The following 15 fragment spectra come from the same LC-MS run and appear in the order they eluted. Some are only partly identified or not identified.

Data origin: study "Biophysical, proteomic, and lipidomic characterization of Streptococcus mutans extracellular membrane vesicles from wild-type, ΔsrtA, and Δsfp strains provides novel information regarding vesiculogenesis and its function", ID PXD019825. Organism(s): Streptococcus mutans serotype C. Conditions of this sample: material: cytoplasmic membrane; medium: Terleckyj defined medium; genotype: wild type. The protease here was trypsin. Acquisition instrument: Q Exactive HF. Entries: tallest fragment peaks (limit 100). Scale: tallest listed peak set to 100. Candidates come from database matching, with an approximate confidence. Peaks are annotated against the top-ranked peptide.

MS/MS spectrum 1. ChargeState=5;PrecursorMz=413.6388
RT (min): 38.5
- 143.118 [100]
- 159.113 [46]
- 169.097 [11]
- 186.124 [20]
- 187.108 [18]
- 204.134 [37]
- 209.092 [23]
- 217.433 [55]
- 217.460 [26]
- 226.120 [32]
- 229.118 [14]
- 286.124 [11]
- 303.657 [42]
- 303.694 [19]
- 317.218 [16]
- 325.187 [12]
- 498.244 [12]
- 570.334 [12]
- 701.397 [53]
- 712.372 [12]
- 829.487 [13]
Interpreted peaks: 159.11 y3++; 317.22 y3
Possible sequences:
1) TRRSFIAVNQQSFLVAVK - toss-up, 40%
2) AVNKVNVSLHTAKPGMVIGK as its M+1 isotope - long shot, 20%

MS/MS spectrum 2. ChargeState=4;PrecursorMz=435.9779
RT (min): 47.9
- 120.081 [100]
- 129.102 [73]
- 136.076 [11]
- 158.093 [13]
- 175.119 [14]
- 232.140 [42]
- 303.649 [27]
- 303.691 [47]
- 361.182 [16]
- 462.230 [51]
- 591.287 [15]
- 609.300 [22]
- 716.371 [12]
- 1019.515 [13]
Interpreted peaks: 120.08 immonium F; 462.23 y4; 232.14 y2; 609.30 y5; 361.18 y3; 591.29 y5-H2O; 175.12 y1; 1019.52 b9; 158.09 y1-NH3
Possible sequences:
1) VKSDKDFQAIFTEGR - very likely, 90%
Chemical formula: C77H121N21O25
Protein match: Ribonuclease P protein component (rnpA, Q8DVX4)

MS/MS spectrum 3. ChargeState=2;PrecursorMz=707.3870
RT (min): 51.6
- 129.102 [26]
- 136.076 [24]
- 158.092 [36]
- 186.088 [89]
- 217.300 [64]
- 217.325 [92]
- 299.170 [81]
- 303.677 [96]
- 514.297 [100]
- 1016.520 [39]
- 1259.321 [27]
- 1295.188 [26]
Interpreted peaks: 514.30 y5; 186.09 b2; 299.17 b3; 1016.52 y9; 158.09 a2; 129.10 y1-H2O
Possible sequences:
1) NAIVFAFHPAAQK - very likely, 90%
Chemical formula: C67H100N18O16
Protein match: Aldehyde-alcohol dehydrogenase (adhE, A0AAX1K2M4)

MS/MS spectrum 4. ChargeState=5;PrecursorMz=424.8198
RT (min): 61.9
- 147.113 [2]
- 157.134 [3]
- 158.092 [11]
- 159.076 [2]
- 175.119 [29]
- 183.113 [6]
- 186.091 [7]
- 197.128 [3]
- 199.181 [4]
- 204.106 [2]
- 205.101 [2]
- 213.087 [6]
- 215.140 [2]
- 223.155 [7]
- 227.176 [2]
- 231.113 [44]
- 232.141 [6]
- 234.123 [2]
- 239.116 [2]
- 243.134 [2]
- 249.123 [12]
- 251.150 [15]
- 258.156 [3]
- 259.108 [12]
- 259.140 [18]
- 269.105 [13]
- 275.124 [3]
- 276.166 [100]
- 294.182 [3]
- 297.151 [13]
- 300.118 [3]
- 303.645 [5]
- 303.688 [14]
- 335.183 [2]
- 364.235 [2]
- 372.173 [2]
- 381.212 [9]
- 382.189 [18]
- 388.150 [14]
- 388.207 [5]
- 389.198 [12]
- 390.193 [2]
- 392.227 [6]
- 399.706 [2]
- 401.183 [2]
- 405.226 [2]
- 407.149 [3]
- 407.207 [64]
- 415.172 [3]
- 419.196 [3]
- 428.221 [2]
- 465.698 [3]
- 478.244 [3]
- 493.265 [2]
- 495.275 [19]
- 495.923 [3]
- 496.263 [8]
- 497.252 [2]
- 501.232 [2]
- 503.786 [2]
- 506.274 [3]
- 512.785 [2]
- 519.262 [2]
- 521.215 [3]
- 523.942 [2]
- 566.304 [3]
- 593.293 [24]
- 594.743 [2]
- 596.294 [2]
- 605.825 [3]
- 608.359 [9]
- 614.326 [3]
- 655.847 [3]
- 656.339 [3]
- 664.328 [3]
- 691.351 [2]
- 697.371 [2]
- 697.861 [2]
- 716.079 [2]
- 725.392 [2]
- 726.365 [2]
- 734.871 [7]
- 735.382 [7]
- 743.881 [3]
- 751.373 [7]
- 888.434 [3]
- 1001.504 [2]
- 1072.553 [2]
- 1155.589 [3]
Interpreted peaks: 276.17 y2; 407.21 y3; 175.12 y1; 259.14 y2-NH3; 251.15 LH internal; 388.15 b3-H2O; 259.11 b2-H2O; 389.20 y3-H2O; 249.12 a2; 158.09 y1-NH3; 496.26 b13+++; 734.87 b13-H2O++; 751.37 b6-H2O; 223.16 LH-CO internal; 388.21 LHH internal; 199.18 LL-CO internal; 506.27 y4; 888.43 b7-H2O; 275.12 HH internal; 655.85 b11-H2O++; 743.88 b13++; 258.16 y2-H2O; 614.33 b5-H2O; 691.35 y6; 1072.55 b9-H2O; 239.12 TH internal; 215.14 EL-CO internal; 243.13 EL internal; 1001.50 b8-H2O; 501.23 b4-H2O; 159.08 TG internal; 364.24 LLH internal; 204.11 y3++; 227.18 LL internal
Possible sequences:
1) EFELLHHLATHTGQVMTR - very likely, 90%
Chemical formula: C93H146N28O27S
Protein match: Transcriptional regulatory protein WalR (covR, Q93MY4)

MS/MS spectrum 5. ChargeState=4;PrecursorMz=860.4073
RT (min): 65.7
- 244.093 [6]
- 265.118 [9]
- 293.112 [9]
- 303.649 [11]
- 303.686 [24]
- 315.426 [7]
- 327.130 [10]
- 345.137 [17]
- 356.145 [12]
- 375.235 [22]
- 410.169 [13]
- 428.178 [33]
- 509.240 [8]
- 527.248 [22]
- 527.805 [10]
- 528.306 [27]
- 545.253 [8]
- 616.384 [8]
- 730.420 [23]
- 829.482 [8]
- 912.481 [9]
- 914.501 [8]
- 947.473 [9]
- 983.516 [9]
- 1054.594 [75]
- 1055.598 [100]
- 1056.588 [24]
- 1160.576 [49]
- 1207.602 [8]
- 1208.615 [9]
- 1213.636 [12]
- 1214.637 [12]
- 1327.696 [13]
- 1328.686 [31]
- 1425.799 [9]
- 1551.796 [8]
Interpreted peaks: 1160.58 y21++; 428.18 b4-H2O; 527.25 b5-H2O; 345.14 b3; 327.13 b3-H2O; 1208.62 y11 13C; 947.47 y17++; 1207.60 y11; 545.25 b5
Possible sequences:
1) ESQTVETDQTPEEATEIIETSKIEEKGSDSK - toss-up, 60%

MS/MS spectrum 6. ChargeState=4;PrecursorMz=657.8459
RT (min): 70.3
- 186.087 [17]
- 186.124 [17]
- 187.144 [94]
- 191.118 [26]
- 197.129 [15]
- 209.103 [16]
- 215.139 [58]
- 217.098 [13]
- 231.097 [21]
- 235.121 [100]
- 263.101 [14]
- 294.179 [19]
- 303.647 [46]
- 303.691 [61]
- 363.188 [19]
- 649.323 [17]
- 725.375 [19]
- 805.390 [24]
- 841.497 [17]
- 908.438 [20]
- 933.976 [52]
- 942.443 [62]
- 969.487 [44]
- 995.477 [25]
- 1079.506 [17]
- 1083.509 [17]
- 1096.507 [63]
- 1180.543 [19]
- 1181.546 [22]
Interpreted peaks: 187.14 a2; 942.44 y8; 215.14 b2; 933.98 y16++; 969.49 y17++; 805.39 y7; 1181.55 y10 13C; 231.10 TE internal; 1180.54 y10; 363.19 y3; 1079.51 y9; 209.10 HA internal; 197.13 b2-H2O
Possible sequences:
1) ITELPHAPTILYVTHHAEEITDK - very likely, 90%
Chemical formula: C119H186N30O37
Protein match: Putative ABC transporter ATP-binding protein (abcX, P72477)

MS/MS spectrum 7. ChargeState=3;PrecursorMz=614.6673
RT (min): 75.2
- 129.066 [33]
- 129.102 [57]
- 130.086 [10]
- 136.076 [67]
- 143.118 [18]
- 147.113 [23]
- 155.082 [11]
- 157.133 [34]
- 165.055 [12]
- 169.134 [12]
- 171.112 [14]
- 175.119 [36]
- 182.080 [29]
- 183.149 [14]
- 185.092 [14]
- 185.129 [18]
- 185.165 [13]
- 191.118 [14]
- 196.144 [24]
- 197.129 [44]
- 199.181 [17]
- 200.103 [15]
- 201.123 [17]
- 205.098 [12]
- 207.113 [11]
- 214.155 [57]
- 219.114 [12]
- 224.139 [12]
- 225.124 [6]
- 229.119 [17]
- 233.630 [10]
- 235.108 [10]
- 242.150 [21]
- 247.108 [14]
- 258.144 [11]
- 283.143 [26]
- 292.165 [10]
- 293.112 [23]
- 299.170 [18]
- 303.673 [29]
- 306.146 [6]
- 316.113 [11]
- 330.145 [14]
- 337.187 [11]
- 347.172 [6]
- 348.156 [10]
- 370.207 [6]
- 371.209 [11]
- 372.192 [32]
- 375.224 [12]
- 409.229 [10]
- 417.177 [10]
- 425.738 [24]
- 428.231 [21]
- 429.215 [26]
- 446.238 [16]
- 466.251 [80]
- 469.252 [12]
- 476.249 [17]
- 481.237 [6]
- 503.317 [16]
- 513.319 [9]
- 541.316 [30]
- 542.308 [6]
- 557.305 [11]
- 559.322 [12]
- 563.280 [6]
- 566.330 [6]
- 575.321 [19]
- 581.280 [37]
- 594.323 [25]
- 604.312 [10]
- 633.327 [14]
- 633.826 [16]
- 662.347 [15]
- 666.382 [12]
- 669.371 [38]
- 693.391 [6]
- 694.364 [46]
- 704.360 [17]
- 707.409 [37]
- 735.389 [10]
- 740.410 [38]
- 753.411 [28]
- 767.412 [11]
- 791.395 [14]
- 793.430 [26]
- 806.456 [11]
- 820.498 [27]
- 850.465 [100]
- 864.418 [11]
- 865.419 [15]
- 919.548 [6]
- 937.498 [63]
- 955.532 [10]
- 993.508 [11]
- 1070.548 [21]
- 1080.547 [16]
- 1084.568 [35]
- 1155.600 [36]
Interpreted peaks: 850.47 y7; 136.08 immonium Y; 937.50 y8; 214.16 a2; 129.10 y1-H2O; 740.41 b7-H2O; 669.37 b6-H2O; 1155.60 y10; 1084.57 y9; 372.19 b3-NH3; 541.32 b5-H2O; 753.41 y6; 429.22 b4-NH3; 425.74 y7++; 147.11 y1; 428.23 b4-H2O; 242.15 b2; 575.32 PSYKV internal; 299.17 GIQ internal; 704.36 PSYKVE internal; 476.25 PSYK internal; 503.32 y4; 446.24 b4; 633.83 y11-NH3++; 633.33 y11-H2O++; 330.15 PSY-H2O internal; 375.22 y3; 666.38 y5; 224.14 b2-H2O; 559.32 b5; 469.25 y8++; 258.14 y2-H2O; 371.21 b3-H2O; 348.16 PSY internal; 130.09 y1-NH3; 225.12 b2-NH3; 370.21 GIQA internal; 347.17 QAF internal; 306.15 AFS internal
Possible sequences:
1) QIFGIQAFSPSYKVEK - near certain, 99%
Chemical formula: C87H132N20O24
Protein match: Probable tRNA sulfurtransferase (thiI, Q8DUR1)
Apparently also in the isolation window: EGLM[Oxidation]TTIHAYTGDQMVLDGPHR, charge 4, m/z 615.29; its peaks: 175.12 y1; 409.23 y3; 466.25 y4; 581.28 y5; 694.36 y6; 793.43 y7

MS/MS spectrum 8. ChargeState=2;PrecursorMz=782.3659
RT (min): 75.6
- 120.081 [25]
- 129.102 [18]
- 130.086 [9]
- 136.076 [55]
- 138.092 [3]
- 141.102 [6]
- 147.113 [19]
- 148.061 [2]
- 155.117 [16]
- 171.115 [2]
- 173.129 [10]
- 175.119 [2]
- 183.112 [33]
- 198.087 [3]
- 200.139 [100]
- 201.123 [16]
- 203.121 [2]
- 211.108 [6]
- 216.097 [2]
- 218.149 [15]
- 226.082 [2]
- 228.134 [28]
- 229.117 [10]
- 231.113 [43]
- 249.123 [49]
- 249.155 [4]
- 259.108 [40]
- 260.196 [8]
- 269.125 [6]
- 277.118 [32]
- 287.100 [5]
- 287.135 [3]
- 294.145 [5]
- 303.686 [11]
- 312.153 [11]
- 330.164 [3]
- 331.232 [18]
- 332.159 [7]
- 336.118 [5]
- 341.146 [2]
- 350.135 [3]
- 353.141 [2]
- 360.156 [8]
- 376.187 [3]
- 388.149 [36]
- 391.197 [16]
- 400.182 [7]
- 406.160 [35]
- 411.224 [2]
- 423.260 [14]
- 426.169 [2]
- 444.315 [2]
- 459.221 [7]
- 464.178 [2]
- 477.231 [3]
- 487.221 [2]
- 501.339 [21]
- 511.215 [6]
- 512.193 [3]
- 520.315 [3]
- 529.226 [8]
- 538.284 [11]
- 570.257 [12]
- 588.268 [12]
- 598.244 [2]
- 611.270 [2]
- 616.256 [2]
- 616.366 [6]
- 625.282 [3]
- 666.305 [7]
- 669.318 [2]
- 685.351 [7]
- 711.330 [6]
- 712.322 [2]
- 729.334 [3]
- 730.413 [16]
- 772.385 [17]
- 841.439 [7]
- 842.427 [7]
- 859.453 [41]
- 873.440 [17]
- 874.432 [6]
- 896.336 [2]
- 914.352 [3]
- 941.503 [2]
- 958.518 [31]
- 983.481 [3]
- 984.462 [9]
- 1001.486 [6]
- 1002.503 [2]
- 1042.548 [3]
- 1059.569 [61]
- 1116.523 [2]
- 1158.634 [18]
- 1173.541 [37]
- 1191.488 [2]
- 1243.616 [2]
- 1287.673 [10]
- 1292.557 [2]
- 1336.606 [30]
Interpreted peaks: 200.14 a2; 136.08 immonium Y; 1173.54 y10; 1336.61 y11; 228.13 b2; 120.08 immonium F; 147.11 y1; 129.10 y1-H2O; 873.44 y7; 772.39 y6; 391.20 b3; 423.26 y3; 538.28 y4; 984.46 y8-NH3; 130.09 y1-NH3; 260.20 y2; 685.35 y5; 1001.49 y8; 211.11 b2-NH3; 336.12 YGD internal; 983.48 y8-H2O; 350.14 SFD internal; 1116.52 y9; 464.18 YGDQ internal
Possible sequences:
1) NLYGDQTSFDYLK - very likely, 90%
Chemical formula: C71H102N16O24
Protein match: pullulanase (pulA, A0AAX1K2T8)
Apparently also in the isolation window: EFEVTVENDGIIAK, charge 2, m/z 782.40; its peaks: 218.15 y2; 277.12 b2; 331.23 y3; 406.16 b3; 444.32 y4; 501.34 y5; 616.37 y6; 730.41 y7; 859.45 y8; 958.52 y9; 1059.57 y10; 1158.63 y11; 1287.67 y12

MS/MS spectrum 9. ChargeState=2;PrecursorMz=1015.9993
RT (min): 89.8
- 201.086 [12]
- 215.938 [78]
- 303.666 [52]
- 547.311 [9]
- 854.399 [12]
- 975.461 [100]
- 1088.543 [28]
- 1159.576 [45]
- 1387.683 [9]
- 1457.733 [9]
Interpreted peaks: 975.46 y9; 1159.58 y11; 1088.54 y10; 201.09 AE internal; 854.40 b8-H2O; 547.31 y5; 1457.73 y14
Possible sequences:
1) ELAEMANIALPESDSELAK - very likely, 90%
Chemical formula: C86H143N21O33S
Protein match: Adenosine deaminase (add, Q8DTN8)

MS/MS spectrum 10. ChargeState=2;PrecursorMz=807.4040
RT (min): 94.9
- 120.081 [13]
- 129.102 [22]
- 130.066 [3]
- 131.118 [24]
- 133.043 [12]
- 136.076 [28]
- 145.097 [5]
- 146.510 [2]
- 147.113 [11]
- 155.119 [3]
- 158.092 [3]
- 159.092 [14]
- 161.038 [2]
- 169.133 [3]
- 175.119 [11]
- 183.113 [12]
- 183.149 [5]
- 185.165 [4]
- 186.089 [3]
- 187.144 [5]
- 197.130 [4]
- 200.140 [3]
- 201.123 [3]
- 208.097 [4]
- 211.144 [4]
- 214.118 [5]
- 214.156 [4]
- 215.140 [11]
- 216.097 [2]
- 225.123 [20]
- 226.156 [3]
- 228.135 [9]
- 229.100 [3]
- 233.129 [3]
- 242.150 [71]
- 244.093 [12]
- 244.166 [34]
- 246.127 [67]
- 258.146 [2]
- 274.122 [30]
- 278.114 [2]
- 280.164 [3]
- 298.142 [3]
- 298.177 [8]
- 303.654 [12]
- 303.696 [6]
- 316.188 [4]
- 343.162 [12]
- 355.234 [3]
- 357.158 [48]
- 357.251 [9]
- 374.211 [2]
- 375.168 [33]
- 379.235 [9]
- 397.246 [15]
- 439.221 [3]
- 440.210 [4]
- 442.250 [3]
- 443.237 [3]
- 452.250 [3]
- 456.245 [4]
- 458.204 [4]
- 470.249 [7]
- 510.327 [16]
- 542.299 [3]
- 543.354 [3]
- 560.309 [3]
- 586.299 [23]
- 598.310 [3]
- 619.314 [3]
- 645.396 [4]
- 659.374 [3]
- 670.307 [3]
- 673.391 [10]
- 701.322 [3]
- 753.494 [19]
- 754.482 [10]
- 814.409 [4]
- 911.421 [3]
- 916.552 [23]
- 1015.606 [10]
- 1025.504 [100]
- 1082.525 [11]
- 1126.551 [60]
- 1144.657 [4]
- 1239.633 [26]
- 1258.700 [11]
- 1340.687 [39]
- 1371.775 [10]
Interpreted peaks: 1025.50 y8; 246.13 a2; 1126.55 y9; 357.16 b3-H2O; 1340.69 y11; 375.17 b3; 274.12 b2; 136.08 immonium Y; 1239.63 y10; 586.30 y4; 120.08 immonium F; 343.16 NLD internal; 133.04 a1; 215.14 LT internal; 175.12 y1; 228.14 NL internal; 298.18 TIT-H2O internal; 470.25 b4-H2O; 187.14 LT-CO internal; 814.41 y6; 316.19 TIT internal; 197.13 LT-H2O internal; 911.42 y7-NH3; 701.32 y5; 200.14 NL-CO internal; 158.09 y1-NH3
Possible sequences:
1) C[Carbamidomethyl]LTITPNLDTYFR - near certain, 99%
Chemical formula: C72H112N18O22S
Protein match: Nucleoid-associated protein (IGS65_002840, A0AAX1K402)
Apparently also in the isolation window: LQINEVYPISVIPK, charge 2, m/z 806.97; its peaks: 147.11 y1; 242.15 b2; 244.17 y2; 355.23 b3; 357.25 y3; 543.35 y5; 916.55 y8; 1144.66 y10; 1258.70 y11

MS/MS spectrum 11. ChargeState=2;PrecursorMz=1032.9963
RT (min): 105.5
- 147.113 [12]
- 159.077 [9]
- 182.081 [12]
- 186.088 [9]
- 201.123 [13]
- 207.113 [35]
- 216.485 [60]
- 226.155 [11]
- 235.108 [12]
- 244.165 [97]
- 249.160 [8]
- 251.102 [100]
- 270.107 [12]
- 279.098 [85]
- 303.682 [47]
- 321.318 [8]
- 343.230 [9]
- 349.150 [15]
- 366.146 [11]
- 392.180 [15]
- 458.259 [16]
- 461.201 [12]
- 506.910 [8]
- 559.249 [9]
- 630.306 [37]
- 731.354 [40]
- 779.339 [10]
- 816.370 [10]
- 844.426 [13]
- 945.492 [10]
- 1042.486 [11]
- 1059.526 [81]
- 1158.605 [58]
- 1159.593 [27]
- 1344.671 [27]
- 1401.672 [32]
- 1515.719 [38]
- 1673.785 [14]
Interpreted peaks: 251.10 a2; 244.17 y2; 279.10 b2; 1059.53 y10; 1158.61 y11; 731.35 y7; 1515.72 y14; 630.31 y6; 1344.67 y12; 458.26 y4; 392.18 b3; 1673.79 y16; 844.43 y8; 201.12 IS internal; 461.20 b4-H2O; 147.11 y1; 1042.49 y10-NH3; 226.16 y2-H2O; 945.49 y9; 343.23 y3; 159.08 SA internal; 186.09 AN internal
Possible sequences:
1) DYISANGWVNTLTGDDVPK - near certain, 99%
Chemical formula: C91H137N23O32
Protein match: D-3-phosphoglycerate dehydrogenase (IGS65_000500, A0AAX1K2S6)

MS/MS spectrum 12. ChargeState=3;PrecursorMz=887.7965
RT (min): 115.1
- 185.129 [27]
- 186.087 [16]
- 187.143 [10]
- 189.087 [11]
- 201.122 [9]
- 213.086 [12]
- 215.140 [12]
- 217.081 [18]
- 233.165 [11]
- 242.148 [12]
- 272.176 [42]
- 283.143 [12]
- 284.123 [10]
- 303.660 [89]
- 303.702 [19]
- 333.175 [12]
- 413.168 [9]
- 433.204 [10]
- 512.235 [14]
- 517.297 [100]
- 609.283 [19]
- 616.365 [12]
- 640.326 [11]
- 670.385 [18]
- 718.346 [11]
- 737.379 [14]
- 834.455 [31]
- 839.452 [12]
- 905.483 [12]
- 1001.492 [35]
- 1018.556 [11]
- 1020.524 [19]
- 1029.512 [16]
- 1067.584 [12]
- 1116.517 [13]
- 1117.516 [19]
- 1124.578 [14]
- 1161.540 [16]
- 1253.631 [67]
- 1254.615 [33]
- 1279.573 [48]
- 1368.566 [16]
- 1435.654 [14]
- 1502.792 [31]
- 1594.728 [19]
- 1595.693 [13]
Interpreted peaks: 517.30 y5; 1253.63 b11; 1020.52 y10; 1124.58 b10; 616.37 y6; 215.14 a2; 839.45 b7; 1067.58 b9; 201.12 y2-NH3
Possible sequences:
1) ELRPEITLDGELQFDAAFVPTTAK - very likely, 90%
Chemical formula: C120H189N29O39
Protein match: Phosphate acetyltransferase (pta, A0AAX1K515)
Apparently also in the isolation window: AIETAGYKPGEEVFLGFDC[Carbamidomethyl]ASSEFYDNGVYDYTKFEGEK, charge 5, m/z 887.40; its peaks: 185.13 b2; 333.18 y3; 609.28 y5; 737.38 y6; 1001.49 y8; 1116.52 y9; 1279.57 y10

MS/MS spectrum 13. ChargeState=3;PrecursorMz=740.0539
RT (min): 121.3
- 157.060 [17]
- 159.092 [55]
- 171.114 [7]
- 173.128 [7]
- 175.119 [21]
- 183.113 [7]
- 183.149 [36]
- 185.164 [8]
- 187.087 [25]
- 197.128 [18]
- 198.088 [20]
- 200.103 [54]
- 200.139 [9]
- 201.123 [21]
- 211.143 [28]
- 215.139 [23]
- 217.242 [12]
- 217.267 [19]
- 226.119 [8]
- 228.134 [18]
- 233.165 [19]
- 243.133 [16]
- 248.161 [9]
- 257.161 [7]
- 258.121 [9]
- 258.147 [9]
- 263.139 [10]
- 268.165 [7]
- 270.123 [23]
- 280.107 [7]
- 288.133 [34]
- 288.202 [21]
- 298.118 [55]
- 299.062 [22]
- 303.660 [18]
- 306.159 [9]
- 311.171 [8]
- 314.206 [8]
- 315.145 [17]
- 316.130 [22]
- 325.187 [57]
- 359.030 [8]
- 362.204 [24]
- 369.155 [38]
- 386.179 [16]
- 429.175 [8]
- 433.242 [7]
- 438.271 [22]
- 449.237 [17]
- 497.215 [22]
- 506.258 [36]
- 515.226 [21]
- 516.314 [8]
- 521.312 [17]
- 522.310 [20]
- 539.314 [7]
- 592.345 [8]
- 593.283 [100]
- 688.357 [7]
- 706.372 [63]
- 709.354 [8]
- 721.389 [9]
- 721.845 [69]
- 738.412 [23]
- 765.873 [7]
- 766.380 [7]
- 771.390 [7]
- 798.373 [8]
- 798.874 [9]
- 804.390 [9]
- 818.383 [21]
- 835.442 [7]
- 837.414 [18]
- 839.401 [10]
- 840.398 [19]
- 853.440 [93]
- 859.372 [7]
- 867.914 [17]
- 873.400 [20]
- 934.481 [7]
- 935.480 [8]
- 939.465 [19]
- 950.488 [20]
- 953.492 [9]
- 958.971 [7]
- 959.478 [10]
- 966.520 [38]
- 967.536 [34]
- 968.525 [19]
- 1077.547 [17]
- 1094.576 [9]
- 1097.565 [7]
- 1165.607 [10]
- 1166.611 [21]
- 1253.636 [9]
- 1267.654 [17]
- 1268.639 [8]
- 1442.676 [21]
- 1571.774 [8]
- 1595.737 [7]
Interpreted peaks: 593.28 y6; 853.44 y8; 706.37 y7; 325.19 PLN internal; 159.09 immonium W; 298.12 b2-H2O; 369.16 b3-H2O; 966.52 y9; 506.26 y5; 288.13 a2; 362.20 y3; 316.13 b2; 497.22 b4-H2O; 438.27 PLNL internal; 515.23 b4; 449.24 y4; 1077.55 y10-NH3; 386.18 WAQ internal; 839.40 b7; 1165.61 y11; 1094.58 y10; 258.15 y2-NH3; 935.48 b8-NH3; 688.36 y7-H2O; 257.16 y2-H2O; 835.44 y8-H2O; 539.31 PLNLT internal; 934.48 b8-H2O
Possible sequences:
1) EWAQPLNLTAQLFLSGSSQK - near certain, 99%
Chemical formula: C100H156N26O31
Protein match: DEAD/DEAH box helicase (IGS65_001650, A0AAX1K342)

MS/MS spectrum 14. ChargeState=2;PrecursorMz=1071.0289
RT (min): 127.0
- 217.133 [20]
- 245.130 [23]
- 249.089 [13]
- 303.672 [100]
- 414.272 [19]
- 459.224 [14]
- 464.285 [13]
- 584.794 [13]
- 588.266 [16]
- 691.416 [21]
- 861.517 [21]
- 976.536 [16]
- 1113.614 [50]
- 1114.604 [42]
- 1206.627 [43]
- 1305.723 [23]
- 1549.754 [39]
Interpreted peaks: 1206.63 y12; 1549.75 y15; 1305.72 y13; 691.42 y7; 861.52 y9; 976.54 y10; 588.27 PFVDE internal; 459.22 PFVD internal; 249.09 b2; 464.29 y4
Possible sequences:
1) M[Oxidation]TPFVDEVETDGLGGLFGIK - very likely, 90%
Chemical formula: C96H149N21O32S
Protein match: Glutamyl aminopeptidase (pepA, A0AAX1K2Q9)

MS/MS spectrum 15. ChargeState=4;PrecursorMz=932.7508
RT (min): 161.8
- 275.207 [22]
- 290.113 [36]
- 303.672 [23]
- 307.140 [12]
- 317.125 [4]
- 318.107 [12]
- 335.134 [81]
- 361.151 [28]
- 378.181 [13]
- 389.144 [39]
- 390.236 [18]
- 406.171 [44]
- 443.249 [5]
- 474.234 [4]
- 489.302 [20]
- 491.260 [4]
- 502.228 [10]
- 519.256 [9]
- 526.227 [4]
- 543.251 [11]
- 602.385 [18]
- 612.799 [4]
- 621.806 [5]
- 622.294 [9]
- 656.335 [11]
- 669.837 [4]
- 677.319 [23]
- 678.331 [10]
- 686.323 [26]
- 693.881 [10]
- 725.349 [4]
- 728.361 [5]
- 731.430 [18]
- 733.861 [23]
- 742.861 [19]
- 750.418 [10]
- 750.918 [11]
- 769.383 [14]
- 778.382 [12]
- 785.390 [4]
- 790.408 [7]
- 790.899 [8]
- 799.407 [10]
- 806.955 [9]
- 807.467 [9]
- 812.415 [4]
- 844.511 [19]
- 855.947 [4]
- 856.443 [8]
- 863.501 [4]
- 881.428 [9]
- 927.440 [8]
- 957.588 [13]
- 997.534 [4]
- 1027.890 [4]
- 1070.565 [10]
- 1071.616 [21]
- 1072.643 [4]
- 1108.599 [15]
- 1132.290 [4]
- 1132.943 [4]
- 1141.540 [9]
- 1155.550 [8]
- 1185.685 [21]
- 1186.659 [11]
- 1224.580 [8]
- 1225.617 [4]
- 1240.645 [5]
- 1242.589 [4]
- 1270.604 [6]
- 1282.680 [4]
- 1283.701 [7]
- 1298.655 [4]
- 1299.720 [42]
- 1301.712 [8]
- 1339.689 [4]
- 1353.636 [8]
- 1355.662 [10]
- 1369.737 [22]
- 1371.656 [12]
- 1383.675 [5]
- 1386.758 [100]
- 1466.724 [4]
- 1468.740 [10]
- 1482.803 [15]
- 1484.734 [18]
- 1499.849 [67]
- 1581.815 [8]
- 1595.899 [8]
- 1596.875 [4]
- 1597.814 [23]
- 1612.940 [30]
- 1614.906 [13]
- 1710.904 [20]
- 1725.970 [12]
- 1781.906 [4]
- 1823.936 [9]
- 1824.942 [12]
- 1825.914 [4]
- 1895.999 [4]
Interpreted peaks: 1386.76 y12; 335.13 b3; 1499.85 y13; 406.17 b4; 1299.72 y11; 389.14 b4-NH3; 1612.94 y14; 275.21 y2; 1369.74 y12-NH3; 1185.69 y10; 489.30 y4; 844.51 y7; 731.43 y6; 602.39 y5; 390.24 y3; 1482.80 y13-NH3; 957.59 y8; 318.11 b3-NH3; 307.14 a3; 750.92 y13++ 13C; 750.42 y13++; 502.23 b5-NH3; 1070.57 y28+++; 693.88 y12++; 519.26 b5; 806.96 y14++; 1595.90 y14-NH3; 443.25 DTLL internal; 491.26 a5; 317.13 b3-H2O; 1596.88 y28-NH3++; 1282.68 y11-NH3; 863.50 y15++
Possible sequences:
1) GNYAIEGINELRDEVDTLLIISNNNLLEIVDKK - near certain, 99%
Chemical formula: C163H271N43O56
Protein match: Cell division protein FtsZ (ftsZ, A0AAX1K0U4)